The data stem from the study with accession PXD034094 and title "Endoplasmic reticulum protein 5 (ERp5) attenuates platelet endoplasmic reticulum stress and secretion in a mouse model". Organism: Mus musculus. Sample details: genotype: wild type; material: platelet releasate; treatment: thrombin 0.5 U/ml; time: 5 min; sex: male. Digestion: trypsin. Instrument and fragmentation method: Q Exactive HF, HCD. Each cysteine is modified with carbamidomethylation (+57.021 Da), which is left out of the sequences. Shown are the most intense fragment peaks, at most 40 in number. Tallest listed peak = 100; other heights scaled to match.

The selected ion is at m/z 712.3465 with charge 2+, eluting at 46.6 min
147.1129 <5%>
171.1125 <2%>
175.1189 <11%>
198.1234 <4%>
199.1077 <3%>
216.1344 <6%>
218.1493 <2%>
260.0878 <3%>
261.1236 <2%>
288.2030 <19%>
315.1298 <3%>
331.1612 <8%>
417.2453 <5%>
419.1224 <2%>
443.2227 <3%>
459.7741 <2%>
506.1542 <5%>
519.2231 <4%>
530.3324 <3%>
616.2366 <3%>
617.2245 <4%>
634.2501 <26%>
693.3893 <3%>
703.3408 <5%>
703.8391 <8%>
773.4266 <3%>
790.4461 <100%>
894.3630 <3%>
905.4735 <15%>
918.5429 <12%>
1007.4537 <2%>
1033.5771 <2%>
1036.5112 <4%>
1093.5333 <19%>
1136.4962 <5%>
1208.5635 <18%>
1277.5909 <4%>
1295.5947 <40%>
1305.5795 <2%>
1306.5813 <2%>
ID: KSDGMDPYIELR - firm
Formula: C61H98N16O21S
Theoretical neutral mass: 1422.6813 Da
Mass error: -2.0 ppm
Matched intensity: 89%
Backbone bonds with an ion: 11 of 11
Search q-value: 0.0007
Species: Mus musculus
Precursor neutral mass: 1422.678 Da
Peptide ends: one end was not made by the enzyme
Stretches of unproven order: none
Ions assigned: 175.1189 = y1 | 198.1234 = b2-H2O | 199.1077 = b2-NH3 | 216.1344 = b2 | 260.0878 = internal-SDG | 261.1236 = internal-PY | 288.2030 = y2 | 331.1612 = b3 | 417.2453 = y3 | 419.1224 = internal-DGMD | 519.2231 = b5 | 530.3324 = y4 | 616.2366 = b6-H2O | 617.2245 = b6-NH3 | 634.2501 = b6 | 693.3893 = y5 | 703.3408 = prec-H2O²⁺ | 703.8391 = prec-NH3²⁺ | 773.4266 = y6-NH3 | 790.4461 = y6 | 894.3630 = b8 | 905.4735 = y7 | 1007.4537 = b9 | 1036.5112 = y8 | 1093.5333 = y9 | 1136.4962 = b10 | 1208.5635 = y10 | 1277.5909 = y11-H2O | 1295.5947 = y11